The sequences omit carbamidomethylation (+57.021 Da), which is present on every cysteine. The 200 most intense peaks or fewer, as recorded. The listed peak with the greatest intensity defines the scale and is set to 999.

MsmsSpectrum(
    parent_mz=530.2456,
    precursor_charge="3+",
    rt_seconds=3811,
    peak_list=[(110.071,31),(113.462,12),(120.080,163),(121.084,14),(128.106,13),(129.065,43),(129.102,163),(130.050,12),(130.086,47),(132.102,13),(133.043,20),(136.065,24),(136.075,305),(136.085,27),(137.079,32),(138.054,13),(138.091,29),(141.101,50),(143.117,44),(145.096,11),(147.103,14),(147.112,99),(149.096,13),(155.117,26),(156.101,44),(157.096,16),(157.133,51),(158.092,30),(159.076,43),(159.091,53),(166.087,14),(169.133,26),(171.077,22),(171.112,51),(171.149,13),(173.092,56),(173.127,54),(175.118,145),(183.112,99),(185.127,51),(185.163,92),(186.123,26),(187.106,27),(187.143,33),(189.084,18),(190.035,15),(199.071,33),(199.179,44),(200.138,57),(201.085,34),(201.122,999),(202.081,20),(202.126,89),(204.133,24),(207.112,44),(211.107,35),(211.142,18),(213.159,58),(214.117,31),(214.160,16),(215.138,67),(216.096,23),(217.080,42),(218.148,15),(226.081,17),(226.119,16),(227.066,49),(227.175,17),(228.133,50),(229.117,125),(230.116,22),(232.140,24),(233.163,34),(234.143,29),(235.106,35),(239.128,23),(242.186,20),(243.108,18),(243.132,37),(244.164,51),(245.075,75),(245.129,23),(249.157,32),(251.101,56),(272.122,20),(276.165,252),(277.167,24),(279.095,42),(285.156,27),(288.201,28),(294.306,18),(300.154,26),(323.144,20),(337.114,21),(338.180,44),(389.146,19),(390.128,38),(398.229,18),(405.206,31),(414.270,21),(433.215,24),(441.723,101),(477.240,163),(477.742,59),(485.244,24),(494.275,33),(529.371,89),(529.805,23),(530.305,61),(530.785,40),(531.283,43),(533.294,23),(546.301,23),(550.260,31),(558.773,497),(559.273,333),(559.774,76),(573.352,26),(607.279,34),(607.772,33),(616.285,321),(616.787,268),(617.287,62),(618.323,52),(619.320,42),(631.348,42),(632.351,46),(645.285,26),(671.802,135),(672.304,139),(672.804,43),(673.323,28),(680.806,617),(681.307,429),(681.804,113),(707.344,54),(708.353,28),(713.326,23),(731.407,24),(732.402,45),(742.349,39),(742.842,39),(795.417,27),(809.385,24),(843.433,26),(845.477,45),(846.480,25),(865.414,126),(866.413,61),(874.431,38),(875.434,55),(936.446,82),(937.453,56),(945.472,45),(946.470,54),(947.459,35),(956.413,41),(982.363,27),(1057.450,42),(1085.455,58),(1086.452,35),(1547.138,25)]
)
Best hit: DLEDYAGTYRETR
Estimated confidence: 99%
Alternatives: none found
Mods: none; Calculated mass: 1587.7165 Da; Error: -1.0 ppm; Bonds covered: 8 of 12; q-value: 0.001; Measured neutral mass: 1587.715 Da; Specificity: one end was not made by the enzyme; Order not fixed by the main ion series: D1-L2, G7-R10
Peak assignments: 201.122 is a(2), 680.806 is y(11)++, 558.773 is y(9)++, 681.307 is y(11)++ iso1, 559.273 is y(9)++ iso1, 616.285 is y(10)++, 136.075 is imm. Y, 616.787 is y(10)++ iso1, 276.165 is y(2), 477.240 is y(8)++, 175.118 is y(1), 672.304 is y(11)-H2O++ iso1, 671.802 is y(11)-H2O++, 865.414 is y(7)-NH3, 229.117 is b(2), 681.804 is y(11)++ iso2, 441.723 is y(7)++, 202.126 is a(2) iso1, 936.446 is y(8)-NH3, 559.774 is y(9)++ iso2, 245.075 is internal ED, 215.138 is internal LE-CO, 617.287 is y(10)++ iso2, 866.413 is y(7)-NH3 iso1, 477.742 is y(8)++ iso1, 937.453 is y(8)-NH3 iso1, 251.101 is internal DY-CO, 707.344 is y(5)-NH3, 227.066 is internal ED-H2O, 207.112 is internal YA-CO, 672.804 is y(11)-H2O++ iso2, 159.076 is internal GT, 129.065 is internal AG, 217.080 is internal ED-CO, 279.095 is internal DY, 243.132 is internal LE, 235.106 is internal YA, 211.107 is b(2)-H2O, 607.279 is y(10)-H2O++, 607.772 is y(10)-NH3++, 137.079 is imm. Y iso1, 550.260 is y(9)-NH3++, 405.206 is y(3), 158.092 is y(1)-NH3, 708.353 is y(5)-NH3 iso1, 277.167 is y(2) iso1

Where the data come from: Metaproteomics of free-living bacterioplankton (0.2–3 µm) during a North Sea spring phytoplankton bloom, sampled at 7 am and 9 pm on three consecutive days to resolve semi-diurnal changes, plus single morning samples six days before and four days after to capture longer-term changes. Each filter was analysed in replicate by gel fractionation LC-MS/MS. Recorded for this sample: organism: bacterioplankton community (unclassified bacteria); material: seawater, 0.2-3 µm filter fraction (free-living bacteria); setting: coastal North Sea, 1 m depth, spring phytoplankton bloom; time: sampling day 7; time of day: 9 pm (late); fraction: gel slice 19. Enzymatic digestion was performed using trypsin. The fragmentation method was HCD, and the measurements were made on Q Exactive.